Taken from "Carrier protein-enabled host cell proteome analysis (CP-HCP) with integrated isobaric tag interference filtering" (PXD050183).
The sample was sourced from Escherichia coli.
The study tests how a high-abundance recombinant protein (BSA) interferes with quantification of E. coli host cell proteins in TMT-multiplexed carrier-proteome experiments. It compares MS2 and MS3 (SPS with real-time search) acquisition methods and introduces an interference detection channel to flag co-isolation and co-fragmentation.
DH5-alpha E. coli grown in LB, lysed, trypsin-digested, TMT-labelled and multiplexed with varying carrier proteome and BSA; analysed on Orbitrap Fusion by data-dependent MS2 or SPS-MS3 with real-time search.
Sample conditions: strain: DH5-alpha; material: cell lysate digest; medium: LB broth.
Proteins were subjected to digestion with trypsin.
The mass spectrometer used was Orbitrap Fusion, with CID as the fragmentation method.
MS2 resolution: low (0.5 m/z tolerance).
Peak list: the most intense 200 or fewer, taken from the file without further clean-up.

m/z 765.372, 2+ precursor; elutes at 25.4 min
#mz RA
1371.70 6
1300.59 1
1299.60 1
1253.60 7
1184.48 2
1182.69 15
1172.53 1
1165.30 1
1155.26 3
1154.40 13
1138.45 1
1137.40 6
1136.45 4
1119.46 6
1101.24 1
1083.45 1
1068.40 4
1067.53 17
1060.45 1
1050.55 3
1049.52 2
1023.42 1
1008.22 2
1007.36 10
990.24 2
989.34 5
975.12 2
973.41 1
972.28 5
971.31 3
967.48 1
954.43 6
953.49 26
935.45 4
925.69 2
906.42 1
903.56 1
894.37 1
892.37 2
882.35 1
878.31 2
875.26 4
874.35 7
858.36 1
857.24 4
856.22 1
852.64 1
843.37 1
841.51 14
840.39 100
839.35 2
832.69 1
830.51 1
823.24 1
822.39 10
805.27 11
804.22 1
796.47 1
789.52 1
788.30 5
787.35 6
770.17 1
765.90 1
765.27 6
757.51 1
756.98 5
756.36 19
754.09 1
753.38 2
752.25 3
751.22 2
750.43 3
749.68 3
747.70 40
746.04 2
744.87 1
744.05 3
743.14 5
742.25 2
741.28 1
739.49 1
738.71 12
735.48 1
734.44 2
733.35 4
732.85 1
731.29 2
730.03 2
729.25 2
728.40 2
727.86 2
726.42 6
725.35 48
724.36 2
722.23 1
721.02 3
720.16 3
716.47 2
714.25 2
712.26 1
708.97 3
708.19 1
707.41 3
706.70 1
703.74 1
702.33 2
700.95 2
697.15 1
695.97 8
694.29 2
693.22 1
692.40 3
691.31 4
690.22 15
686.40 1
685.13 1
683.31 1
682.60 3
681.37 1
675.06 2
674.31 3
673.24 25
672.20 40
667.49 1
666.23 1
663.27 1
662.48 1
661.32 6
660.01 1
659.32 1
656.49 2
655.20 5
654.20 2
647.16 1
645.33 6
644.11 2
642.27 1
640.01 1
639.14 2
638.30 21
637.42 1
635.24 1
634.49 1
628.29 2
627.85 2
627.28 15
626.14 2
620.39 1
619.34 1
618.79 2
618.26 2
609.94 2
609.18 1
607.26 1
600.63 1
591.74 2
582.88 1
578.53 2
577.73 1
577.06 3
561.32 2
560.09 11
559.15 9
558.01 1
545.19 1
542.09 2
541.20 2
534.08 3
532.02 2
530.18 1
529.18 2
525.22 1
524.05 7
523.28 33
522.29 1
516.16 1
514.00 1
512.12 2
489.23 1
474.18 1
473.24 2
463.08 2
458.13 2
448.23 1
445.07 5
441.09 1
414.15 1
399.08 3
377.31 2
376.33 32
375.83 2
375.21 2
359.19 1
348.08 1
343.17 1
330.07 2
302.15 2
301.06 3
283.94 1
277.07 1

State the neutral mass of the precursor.
It comes to 1528.729 Da, via (m/z − 1.00728) × 2.

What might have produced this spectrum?
EFADNLDSDFK[TMT6plex]
Confidence in the match: 99%

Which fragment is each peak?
[(376.33, "y1"), (523.28, "y2"), (638.30, "y3"), (725.35, "y4"), (840.39, "y5"), (953.49, "y6"), (1067.53, "y7"), (1182.69, "y8"), (1253.60, "y9"), (627.28, "y9++"), (463.08, "b4"), (690.22, "b6"), (805.27, "b7"), (1007.36, "b9"), (1154.40, "b10"), (707.41, "y4-H2O"), (822.39, "y5-H2O"), (935.45, "y6-H2O"), (1049.52, "y7-H2O"), (1050.55, "y7-NH3"), (330.07, "b3-H2O"), (445.07, "b4-H2O"), (559.15, "b5-H2O"), (560.09, "b5-NH3"), (672.20, "b6-H2O"), (787.35, "b7-H2O"), (874.35, "b8-H2O"), (989.34, "b9-H2O"), (1136.45, "b10-H2O"), (1137.40, "b10-NH3"), (756.36, "parent-H2O++"), (377.31, "y1 isotope"), (639.14, "y3 isotope"), (691.31, "b6 isotope"), (726.42, "y4 isotope"), (823.24, "y5-H2O isotope"), (841.51, "y5 isotope"), (954.43, "y6 isotope"), (1008.22, "b9 isotope"), (1068.40, "y7 isotope"), (1138.45, "b10-NH3 isotope"), (1155.26, "b10 isotope")]